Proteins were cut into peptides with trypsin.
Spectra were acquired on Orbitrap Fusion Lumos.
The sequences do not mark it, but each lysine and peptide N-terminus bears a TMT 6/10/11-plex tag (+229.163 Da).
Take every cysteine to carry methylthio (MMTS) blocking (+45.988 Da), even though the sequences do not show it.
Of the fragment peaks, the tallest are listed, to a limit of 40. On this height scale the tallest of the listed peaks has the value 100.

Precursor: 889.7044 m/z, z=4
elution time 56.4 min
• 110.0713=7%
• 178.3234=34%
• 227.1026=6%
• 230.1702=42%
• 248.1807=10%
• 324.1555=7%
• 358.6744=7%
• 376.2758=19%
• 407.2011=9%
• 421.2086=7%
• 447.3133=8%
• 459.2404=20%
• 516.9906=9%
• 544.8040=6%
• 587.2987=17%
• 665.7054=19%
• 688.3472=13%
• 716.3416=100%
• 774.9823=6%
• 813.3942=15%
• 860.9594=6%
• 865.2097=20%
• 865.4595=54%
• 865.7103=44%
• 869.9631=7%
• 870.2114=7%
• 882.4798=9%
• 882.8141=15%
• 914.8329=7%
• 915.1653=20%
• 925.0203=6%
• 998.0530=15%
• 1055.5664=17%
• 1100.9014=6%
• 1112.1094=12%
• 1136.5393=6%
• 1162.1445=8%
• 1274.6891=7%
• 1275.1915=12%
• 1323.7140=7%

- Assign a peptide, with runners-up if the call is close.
  NDQEPPPEVLDFS(+79.97)DDEKEKEAK
Est. probability: 99%

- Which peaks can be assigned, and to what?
  internal EP = 227.1026; cleaved tag = 230.1702; internal EPP = 324.1555; y1 = 376.2758; internal EPPP = 421.2086; y2 = 447.3133; b2 = 459.2404; y7(3+) = 516.9906; b3 = 587.2987; a4 = 688.3472; b4 = 716.3416; y7(2+) = 774.9823; b5 = 813.3942; precursor-98(4+) = 865.2097; precursor-98(4+) M+1 = 865.4595; precursor-98(4+) M+2 = 865.7103; y11-98(2+) = 998.0530; y12-98(2+) = 1055.5664; y13-98(2+) = 1112.1094; b8 = 1136.5393; y16-98(2+) = 1274.6891; y16-98(2+) M+1 = 1275.1915

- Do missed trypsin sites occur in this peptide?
  2 missed, following K17 and K19.

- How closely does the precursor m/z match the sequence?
  The m/z calculates to 889.7033, so the error is +1.2 ppm.